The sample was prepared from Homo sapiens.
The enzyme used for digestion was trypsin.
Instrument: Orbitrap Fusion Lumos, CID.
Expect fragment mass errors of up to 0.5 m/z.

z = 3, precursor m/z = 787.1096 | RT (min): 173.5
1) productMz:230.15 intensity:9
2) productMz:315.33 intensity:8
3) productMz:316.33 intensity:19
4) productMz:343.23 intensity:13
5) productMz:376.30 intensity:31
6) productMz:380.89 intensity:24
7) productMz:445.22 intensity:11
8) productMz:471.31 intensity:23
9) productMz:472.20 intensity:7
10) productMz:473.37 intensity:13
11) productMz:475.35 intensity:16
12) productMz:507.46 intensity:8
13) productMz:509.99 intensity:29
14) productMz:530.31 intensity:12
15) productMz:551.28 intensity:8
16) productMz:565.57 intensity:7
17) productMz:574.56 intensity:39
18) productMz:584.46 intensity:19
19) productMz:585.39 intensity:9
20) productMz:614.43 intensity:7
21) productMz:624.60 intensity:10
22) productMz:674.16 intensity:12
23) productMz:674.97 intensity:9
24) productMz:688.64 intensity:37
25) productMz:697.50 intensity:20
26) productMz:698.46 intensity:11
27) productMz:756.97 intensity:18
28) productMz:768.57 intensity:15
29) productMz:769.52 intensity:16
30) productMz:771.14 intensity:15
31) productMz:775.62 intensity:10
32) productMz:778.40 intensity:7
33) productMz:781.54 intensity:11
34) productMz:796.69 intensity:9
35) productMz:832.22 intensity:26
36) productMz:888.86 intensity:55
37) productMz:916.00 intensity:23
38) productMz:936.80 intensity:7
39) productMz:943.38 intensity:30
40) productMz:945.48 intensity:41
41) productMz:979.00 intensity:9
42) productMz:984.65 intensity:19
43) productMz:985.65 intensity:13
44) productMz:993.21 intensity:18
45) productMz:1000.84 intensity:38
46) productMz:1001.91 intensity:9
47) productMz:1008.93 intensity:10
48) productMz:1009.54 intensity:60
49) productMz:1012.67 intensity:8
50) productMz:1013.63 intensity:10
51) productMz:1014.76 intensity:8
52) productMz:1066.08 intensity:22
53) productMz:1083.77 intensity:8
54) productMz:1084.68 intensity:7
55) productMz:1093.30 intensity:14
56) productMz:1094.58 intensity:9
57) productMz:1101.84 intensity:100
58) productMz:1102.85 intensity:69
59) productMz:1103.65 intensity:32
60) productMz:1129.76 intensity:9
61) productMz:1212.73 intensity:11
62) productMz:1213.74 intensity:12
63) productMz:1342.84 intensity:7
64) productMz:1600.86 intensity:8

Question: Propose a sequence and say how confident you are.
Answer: (+229.16)-IQILASEVEEEEERVK(+229.16)
Certainty: 99%

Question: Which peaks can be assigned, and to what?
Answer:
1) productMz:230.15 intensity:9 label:unassigned
2) productMz:315.33 intensity:8 label:a1
3) productMz:316.33 intensity:19 label:y3^2
4) productMz:343.23 intensity:13 label:b1
5) productMz:376.30 intensity:31 label:y1
6) productMz:380.89 intensity:24 label:y4^2
7) productMz:445.22 intensity:11 label:y5^2
8) productMz:471.31 intensity:23 label:b2
9) productMz:472.20 intensity:7 label:b2+i
10) productMz:473.37 intensity:13 label:unassigned
11) productMz:475.35 intensity:16 label:y2
12) productMz:507.46 intensity:8 label:unassigned
13) productMz:509.99 intensity:29 label:y6^2
14) productMz:530.31 intensity:12 label:unassigned
15) productMz:551.28 intensity:8 label:unassigned
16) productMz:565.57 intensity:7 label:unassigned
17) productMz:574.56 intensity:39 label:y7^2
18) productMz:584.46 intensity:19 label:b3
19) productMz:585.39 intensity:9 label:b3+i
20) productMz:614.43 intensity:7 label:y3-17
21) productMz:624.60 intensity:10 label:unassigned
22) productMz:674.16 intensity:12 label:unassigned
23) productMz:674.97 intensity:9 label:unassigned
24) productMz:688.64 intensity:37 label:y9^2
25) productMz:697.50 intensity:20 label:b4
26) productMz:698.46 intensity:11 label:b4+i
27) productMz:756.97 intensity:18 label:unassigned
28) productMz:768.57 intensity:15 label:b5
29) productMz:769.52 intensity:16 label:unassigned
30) productMz:771.14 intensity:15 label:unassigned
31) productMz:775.62 intensity:10 label:unassigned
32) productMz:778.40 intensity:7 label:unassigned
33) productMz:781.54 intensity:11 label:unassigned
34) productMz:796.69 intensity:9 label:y11^2
35) productMz:832.22 intensity:26 label:y12^2
36) productMz:888.86 intensity:55 label:y13^2
37) productMz:916.00 intensity:23 label:unassigned
38) productMz:936.80 intensity:7 label:y14-17^2
39) productMz:943.38 intensity:30 label:b14^2
40) productMz:945.48 intensity:41 label:y14^2
41) productMz:979.00 intensity:9 label:unassigned
42) productMz:984.65 intensity:19 label:b7
43) productMz:985.65 intensity:13 label:b7+i
44) productMz:993.21 intensity:18 label:unassigned
45) productMz:1000.84 intensity:38 label:unassigned
46) productMz:1001.91 intensity:9 label:unassigned
47) productMz:1008.93 intensity:10 label:y15^2
48) productMz:1009.54 intensity:60 label:unassigned
49) productMz:1012.67 intensity:8 label:unassigned
50) productMz:1013.63 intensity:10 label:unassigned
51) productMz:1014.76 intensity:8 label:unassigned
52) productMz:1066.08 intensity:22 label:unassigned
53) productMz:1083.77 intensity:8 label:b8
54) productMz:1084.68 intensity:7 label:unassigned
55) productMz:1093.30 intensity:14 label:unassigned
56) productMz:1094.58 intensity:9 label:unassigned
57) productMz:1101.84 intensity:100 label:unassigned
58) productMz:1102.85 intensity:69 label:unassigned
59) productMz:1103.65 intensity:32 label:unassigned
60) productMz:1129.76 intensity:9 label:unassigned
61) productMz:1212.73 intensity:11 label:b9
62) productMz:1213.74 intensity:12 label:unassigned
63) productMz:1342.84 intensity:7 label:unassigned
64) productMz:1600.86 intensity:8 label:unassigned

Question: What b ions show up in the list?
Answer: b1, b2, b3, b4, b5, b7, b8, b9 and b14.

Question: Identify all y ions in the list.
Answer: y1, y2, y3, y4, y5, y6, y7, y9, y11, y12, y13, y14 and y15.

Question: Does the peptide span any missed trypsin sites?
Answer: 1 altogether: after R14.